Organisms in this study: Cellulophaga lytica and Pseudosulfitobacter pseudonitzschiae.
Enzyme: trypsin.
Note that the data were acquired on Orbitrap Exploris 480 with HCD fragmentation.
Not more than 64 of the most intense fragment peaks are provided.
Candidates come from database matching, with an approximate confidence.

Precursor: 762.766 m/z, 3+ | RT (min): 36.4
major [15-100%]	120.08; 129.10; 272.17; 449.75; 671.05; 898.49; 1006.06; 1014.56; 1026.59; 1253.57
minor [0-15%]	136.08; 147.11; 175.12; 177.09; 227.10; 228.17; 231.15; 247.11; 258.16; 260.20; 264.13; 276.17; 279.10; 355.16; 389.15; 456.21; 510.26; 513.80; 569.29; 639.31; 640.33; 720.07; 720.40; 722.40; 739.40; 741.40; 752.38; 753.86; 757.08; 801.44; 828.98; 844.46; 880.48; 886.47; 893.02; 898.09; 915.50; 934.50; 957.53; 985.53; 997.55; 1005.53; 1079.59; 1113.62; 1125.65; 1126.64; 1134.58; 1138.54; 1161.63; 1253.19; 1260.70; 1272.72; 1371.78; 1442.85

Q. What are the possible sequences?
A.
* KFPEQTLAVFVKPPSIDELK, probability 99%

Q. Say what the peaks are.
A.
immonium F 120.08
y(1)-H2O 129.10
y(1) 147.11
int(PE) 227.10
int(VK) 228.17
b(2)-H2O 258.16
y(2) 260.20
b(2) 276.17
int(PEQ) 355.16
y(8)^2 449.75
int(PEQT) 456.21
int(PPSID) 510.26
y(9)^2 513.80
int(PEQTL) 569.29
int(PEQTLA) 640.33
y(18)^3 671.05
y(19)^3 720.07
y(19)^3 13C 720.40
p-NH3^3 757.08
y(7) 801.44
y(15)^2 828.98
b(7) 844.46
y(8)-H2O 880.48
y(16)^2 893.02
y(8) 898.49
b(8) 915.50
y(17)^2 957.53
b(9)-NH3 997.55
b(18)-NH3^2 1005.53
y(18)^2 1006.06
b(9) 1014.56
y(9) 1026.59
y(19)^2 1079.59
y(10) 1125.65
b(10) 1161.63
b(11) 1260.70
y(11) 1272.72
y(12) 1371.78
y(13) 1442.85